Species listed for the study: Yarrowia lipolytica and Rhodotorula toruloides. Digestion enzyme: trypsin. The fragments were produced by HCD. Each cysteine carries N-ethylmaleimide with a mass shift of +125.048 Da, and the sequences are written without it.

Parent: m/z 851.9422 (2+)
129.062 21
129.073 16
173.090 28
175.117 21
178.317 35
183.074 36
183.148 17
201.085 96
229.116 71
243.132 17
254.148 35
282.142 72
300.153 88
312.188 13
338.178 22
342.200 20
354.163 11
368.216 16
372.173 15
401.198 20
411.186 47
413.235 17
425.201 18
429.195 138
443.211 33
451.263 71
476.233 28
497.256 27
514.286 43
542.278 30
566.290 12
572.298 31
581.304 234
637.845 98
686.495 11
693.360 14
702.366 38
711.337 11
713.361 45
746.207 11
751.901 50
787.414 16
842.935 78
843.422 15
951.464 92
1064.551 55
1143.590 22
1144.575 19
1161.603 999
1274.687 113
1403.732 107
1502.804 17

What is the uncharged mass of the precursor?
It is 1701.870 Da, since (m/z − 1.00728) × 2 gives that value.

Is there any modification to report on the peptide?
Modifications to report: none.

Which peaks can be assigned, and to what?
175.117 = y1; 338.178 = y2; 451.263 = y3; 566.290 = y4; 713.361 = y5; 951.464 = y7; 476.233 = y7^2+; 1064.551 = y8; 1161.603 = y9; 581.304 = y9^2+; 1274.687 = y10; 637.845 = y10^2+; 1403.732 = y11; 702.366 = y11^2+; 1502.804 = y12; 751.901 = y12^2+; 787.414 = y13^2+; 201.085 = b2; 300.153 = b3; 429.195 = b4; 542.278 = b5; 1143.590 = y9-H2O; 1144.575 = y9-NH3; 572.298 = y9-H2O^2+; 693.360 = y11-H2O^2+; 183.074 = b2-H2O; 282.142 = b3-H2O; 411.186 = b4-H2O; 173.090 = a2; 401.198 = a4; 514.286 = a5; 842.935 = precursor-H2O^2+; 843.422 = precursor-NH3^2+; 229.116 = int(VE); 243.132 = int(EL); 312.188 = int(PLT); 342.200 = int(VEL); 413.235 = int(AVEL); 711.337 = int(PLTHFD)

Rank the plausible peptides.
EAVELPLTHFDLYR
Assignment confidence: high

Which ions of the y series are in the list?
y1, y2, y3, y4, y5, y7, y8, y9, y10, y11, y12 and y13.

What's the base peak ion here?
m/z 1161.603 is y9: the last 9 residues (PLTHFDLYR), charge 1+.